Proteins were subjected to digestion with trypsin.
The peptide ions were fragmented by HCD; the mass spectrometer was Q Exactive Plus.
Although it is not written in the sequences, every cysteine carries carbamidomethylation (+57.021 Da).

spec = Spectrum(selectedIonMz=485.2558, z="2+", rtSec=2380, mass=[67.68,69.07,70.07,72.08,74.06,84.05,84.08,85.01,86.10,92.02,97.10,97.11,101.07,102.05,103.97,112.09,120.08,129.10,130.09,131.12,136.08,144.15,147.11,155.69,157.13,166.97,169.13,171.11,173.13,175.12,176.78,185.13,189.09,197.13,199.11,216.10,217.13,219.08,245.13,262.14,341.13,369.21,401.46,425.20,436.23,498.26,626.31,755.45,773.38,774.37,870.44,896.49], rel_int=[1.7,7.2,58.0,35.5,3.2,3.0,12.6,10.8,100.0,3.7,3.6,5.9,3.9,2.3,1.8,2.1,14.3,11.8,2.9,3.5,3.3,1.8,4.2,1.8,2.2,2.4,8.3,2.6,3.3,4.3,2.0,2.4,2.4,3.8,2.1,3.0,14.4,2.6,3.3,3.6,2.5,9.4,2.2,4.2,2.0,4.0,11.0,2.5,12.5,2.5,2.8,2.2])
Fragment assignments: immonium P at 70.07, immonium V at 72.08, immonium F at 120.08, y6 at 773.38, y5 at 626.31, y3 at 369.21, a2 at 169.13, y4 at 498.26, immonium Q at 101.07, b2 at 197.13, immonium E-H2O at 84.05, y7 at 870.44, y1 at 185.13, immonium E at 102.05
Best match: VPFQEPSR[Label:13C(6)15N(4)]
Certainty: 85%
Molecular formula: C37[13C]6H66N8[15N]4O13
Bonds covered: 6 of 7
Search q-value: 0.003
Stretches of unproven order: P6-S7